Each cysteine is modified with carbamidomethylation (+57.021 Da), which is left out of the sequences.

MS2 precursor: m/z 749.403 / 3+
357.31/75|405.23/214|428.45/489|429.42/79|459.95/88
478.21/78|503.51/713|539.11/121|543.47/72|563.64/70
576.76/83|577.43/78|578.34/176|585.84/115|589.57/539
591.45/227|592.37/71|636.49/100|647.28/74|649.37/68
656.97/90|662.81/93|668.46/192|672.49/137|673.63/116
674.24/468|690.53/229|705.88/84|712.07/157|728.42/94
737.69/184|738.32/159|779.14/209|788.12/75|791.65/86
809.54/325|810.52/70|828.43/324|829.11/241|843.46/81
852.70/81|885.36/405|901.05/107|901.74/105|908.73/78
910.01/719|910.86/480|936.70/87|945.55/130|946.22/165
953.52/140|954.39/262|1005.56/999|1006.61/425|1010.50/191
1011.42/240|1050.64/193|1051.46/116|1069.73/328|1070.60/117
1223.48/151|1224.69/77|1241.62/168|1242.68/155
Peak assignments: 357.31 = y3 +PLK, 428.45 = y4 +A, 543.47 = y5 +D, 672.49 = y6 +E, 809.54 = y7 +H, 908.73 = y8 +V, 1005.56 = y9 +P, 503.51 = y9++, 539.11 = y10++ +A, 589.57 = y11++ +T, 647.28 = y12++ +N(deam), 728.42 = y13++ +Y, 828.43 = y15++ +VT, 885.36 = y16++ +L, 953.52 = y17++ +H, 1010.50 = y18++ +N, 674.24 = y18+++, 712.07 = y19+++ +L, 591.45 = b5, 690.53 = b6 +V, 791.65 = b7 +T, 1069.73 = b9 +YN(deam), 585.84 = b10++ +T, 1241.62 = b11 +A, 788.12 = b14++ +PVH, 852.70 = b15++ +E, 910.01 = b16++ +D, 945.55 = b17++ +A, 1050.64 = b19++ +PL, 901.05 = b16-H2O++, 779.14 = y14++ or b14-H2O++, 936.70 = b8-H2O or b17-H2O++, 429.42 = y4 isotope, 592.37 = b5 isotope, 810.52 = y7 isotope, 1006.61 = y9 isotope, 1070.60 = b9 isotope, 1242.68 = b11 isotope
Peptide call: ILNHLVTYN(deam)TAPVHEDAPLK (confidence 98%)
Modified residues: deamidation on N9; Chemical formula: C102H160N26O31; Matched intensity: 71%; Bond coverage: 18 of 19; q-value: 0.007; Observed mass: 2245.187 Da

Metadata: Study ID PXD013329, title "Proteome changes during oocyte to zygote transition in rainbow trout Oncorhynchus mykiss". The sample comes from Oncorhynchus mykiss. The study measures proteome changes in rainbow trout eggs across the oocyte-to-zygote transition using label-free quantification. Eggs from six females were sampled unfertilized and at 50 min, 200 min and 15 h after fertilization. Sample conditions: material: egg; extract: 1% SDS lysate, in-gel trypsin digest. Enzymatic digestion was performed using trypsin. The fragmentation method was CID, and the measurements were made on LTQ Orbitrap Elite. Expect fragment mass errors of up to 0.5 m/z.